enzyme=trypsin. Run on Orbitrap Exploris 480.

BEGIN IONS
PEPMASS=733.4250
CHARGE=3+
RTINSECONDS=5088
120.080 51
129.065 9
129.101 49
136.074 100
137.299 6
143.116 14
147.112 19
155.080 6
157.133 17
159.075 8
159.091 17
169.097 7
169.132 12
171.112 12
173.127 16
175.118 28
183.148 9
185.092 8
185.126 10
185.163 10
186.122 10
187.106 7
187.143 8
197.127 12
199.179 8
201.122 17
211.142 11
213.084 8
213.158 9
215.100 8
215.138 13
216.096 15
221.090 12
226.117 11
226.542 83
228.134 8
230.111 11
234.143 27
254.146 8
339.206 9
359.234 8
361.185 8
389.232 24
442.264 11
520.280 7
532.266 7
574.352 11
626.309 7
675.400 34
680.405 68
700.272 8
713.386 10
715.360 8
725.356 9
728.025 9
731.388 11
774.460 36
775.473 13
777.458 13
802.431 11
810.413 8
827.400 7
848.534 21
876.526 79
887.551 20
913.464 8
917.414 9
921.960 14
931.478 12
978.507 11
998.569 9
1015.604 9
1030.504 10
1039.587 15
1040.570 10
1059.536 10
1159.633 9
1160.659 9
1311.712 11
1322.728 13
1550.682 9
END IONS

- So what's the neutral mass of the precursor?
  Neutral mass: 2197.253 Da; formula: (m/z − 1.00728) × 3.

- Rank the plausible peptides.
  RPLVVDPVYGSQLVTQLVSK
Reliability: 99%
Alternatives: -

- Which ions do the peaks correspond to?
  {"136.074": "imm. Y", "876.526": "b_8", "680.405": "b_6", "129.101": "y_1-H2O", "774.460": "y_7", "675.400": "y_6", "175.118": "b_3-H2O^2", "234.143": "y_2", "389.232": "b_7^2", "848.534": "a_8", "887.551": "y_8", "147.112": "y_1", "1039.587": "b_9", "777.458": "b_7", "1322.728": "y_12", "215.138": "y_4-NH3^2", "442.264": "int(QLVT)", "574.352": "y_5", "1015.604": "y_9"}